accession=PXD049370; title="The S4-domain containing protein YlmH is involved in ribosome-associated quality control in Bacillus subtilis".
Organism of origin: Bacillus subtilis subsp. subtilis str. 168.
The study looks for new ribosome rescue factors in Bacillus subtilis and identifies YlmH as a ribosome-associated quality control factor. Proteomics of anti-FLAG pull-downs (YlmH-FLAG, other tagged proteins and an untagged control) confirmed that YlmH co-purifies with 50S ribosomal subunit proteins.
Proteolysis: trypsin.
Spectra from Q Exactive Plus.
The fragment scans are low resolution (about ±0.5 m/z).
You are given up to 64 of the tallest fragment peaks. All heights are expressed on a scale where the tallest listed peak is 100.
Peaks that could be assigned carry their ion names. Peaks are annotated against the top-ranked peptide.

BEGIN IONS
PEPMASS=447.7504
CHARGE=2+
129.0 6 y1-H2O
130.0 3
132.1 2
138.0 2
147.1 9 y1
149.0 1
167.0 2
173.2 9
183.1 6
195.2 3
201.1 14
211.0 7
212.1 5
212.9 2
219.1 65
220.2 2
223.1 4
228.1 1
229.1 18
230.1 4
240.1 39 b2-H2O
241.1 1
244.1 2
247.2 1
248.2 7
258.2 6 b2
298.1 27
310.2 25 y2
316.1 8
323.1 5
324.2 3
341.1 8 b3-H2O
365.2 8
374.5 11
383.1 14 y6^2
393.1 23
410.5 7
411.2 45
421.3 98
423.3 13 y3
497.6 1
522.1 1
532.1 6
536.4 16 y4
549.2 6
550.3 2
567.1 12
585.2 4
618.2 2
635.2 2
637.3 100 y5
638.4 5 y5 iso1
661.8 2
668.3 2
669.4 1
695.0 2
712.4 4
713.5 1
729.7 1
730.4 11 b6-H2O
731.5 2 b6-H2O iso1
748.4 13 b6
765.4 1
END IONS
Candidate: [Acetyl]-SQTILYK, probability 0.85
Elemental formula: C41H67N9O13
Theoretical neutral mass: 893.4858 Da
Mass error: +0.5 ppm
Backbone bonds with an ion: 6 of 6
Protein: Small ribosomal subunit protein uS7 (rpsG, P21469)
Precursor neutral mass: 893.486 Da
Order not fixed by the main ion series: none